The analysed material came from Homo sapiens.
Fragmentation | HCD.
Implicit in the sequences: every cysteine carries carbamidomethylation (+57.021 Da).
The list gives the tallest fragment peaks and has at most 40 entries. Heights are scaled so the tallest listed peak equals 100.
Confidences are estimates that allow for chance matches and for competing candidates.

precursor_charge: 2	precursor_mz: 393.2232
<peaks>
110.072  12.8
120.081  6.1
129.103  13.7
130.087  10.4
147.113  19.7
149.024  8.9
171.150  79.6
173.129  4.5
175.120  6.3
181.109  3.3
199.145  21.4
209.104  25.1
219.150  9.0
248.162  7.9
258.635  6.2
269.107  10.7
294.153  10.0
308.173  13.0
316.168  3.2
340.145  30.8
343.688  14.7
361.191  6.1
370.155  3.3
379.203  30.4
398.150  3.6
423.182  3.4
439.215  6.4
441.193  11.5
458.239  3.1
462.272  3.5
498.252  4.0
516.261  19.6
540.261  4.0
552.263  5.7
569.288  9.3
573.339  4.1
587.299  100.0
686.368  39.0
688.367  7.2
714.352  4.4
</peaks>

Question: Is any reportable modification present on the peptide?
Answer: Nope.

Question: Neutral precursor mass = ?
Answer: From (m/z − 1.00728) × 2 we get 784.432 Da.

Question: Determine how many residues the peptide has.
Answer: Its length is 7 residues.

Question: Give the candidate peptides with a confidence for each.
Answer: VVAHMTK - confident

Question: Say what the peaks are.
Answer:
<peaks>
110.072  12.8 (immonium H)
120.081  6.1 (?)
129.103  13.7 (y1-H2O)
130.087  10.4 (y1-NH3)
147.113  19.7 (y1)
149.024  8.9 (?)
171.150  79.6 (a2)
173.129  4.5 (?)
175.120  6.3 (?)
181.109  3.3 (internal AH-CO)
199.145  21.4 (b2)
209.104  25.1 (internal AH)
219.150  9.0 (?)
248.162  7.9 (y2)
258.635  6.2 (y4++)
269.107  10.7 (internal HM)
294.153  10.0 (y5++)
308.173  13.0 (internal VAH)
316.168  3.2 (?)
340.145  30.8 (internal AHM)
343.688  14.7 (y6++)
361.191  6.1 (y3-H2O)
370.155  3.3 (internal HMT)
379.203  30.4 (y3)
398.150  3.6 (?)
423.182  3.4 (?)
439.215  6.4 (internal VAHM)
441.193  11.5 (internal AHMT)
458.239  3.1 (?)
462.272  3.5 (?)
498.252  4.0 (y4-H2O)
516.261  19.6 (y4)
540.261  4.0 (?)
552.263  5.7 (?)
569.288  9.3 (y5-H2O)
573.339  4.1 (?)
587.299  100.0 (y5)
686.368  39.0 (y6)
688.367  7.2 (?)
714.352  4.4 (?)
</peaks>

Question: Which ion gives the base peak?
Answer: It is y5 at m/z 587.299: the last 5 residues (AHMTK), charge 1+.